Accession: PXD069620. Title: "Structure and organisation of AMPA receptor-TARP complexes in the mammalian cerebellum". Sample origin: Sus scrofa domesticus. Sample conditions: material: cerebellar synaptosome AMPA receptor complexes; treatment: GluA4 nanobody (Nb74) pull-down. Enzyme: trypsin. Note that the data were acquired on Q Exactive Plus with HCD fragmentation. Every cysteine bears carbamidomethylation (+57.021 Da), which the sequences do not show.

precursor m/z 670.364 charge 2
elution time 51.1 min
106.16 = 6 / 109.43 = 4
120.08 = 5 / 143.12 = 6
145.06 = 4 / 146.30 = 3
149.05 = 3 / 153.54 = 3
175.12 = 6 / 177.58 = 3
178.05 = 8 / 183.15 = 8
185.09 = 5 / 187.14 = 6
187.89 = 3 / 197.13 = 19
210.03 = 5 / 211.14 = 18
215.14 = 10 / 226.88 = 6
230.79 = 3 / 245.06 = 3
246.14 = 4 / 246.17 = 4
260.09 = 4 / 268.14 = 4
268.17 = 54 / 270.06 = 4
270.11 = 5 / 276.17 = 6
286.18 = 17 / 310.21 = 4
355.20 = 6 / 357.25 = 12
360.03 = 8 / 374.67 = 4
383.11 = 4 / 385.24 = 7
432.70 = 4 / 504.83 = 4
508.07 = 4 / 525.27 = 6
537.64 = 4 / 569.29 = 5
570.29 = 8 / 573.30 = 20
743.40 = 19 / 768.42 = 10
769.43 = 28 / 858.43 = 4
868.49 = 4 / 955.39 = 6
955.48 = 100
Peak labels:
175.12 y1
276.17 y2
573.30 y5
743.40 y7
858.43 y8
955.48 y9
215.14 b2
286.18 b3
385.24 b4
197.13 b2-H2O
268.17 b3-H2O
187.14 a2
357.25 a4
183.15 internal IP-CO
211.14 internal IP
270.11 internal PDG
First choice: LTAVPDGIPAETR (prob. 0.99)
Formula: C58H98N16O20; Share of listed intensity explained: 61%; Backbone bonds with an ion: 8 of 12; Species: Sus scrofa; Precursor neutral mass: 1338.713 Da; Order not shown by the fragments: L1-T2, G7-I8, P9-E11